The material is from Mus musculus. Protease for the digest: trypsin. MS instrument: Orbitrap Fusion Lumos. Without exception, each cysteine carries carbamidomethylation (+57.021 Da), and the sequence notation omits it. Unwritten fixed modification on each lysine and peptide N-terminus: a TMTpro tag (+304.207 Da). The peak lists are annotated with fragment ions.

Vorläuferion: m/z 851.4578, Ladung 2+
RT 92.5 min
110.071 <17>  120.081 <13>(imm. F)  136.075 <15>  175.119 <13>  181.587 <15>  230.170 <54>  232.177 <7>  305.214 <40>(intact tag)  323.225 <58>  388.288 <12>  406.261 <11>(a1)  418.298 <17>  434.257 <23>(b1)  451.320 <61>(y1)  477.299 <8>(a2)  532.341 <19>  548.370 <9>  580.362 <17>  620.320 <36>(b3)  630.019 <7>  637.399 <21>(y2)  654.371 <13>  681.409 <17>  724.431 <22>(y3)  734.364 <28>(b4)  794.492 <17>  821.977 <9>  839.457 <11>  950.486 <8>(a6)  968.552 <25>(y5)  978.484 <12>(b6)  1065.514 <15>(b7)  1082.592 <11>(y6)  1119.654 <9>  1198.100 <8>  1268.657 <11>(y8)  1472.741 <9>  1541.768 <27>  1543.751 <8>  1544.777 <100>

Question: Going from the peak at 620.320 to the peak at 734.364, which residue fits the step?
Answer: That is a gap of 114.044, so it matches asparagine (N) (residue mass 114.043).

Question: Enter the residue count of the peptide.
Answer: Its length is 9 residues.

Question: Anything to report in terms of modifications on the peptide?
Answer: The answer is no.

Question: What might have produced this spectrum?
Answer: EADNPFSWK (prob. 0.99)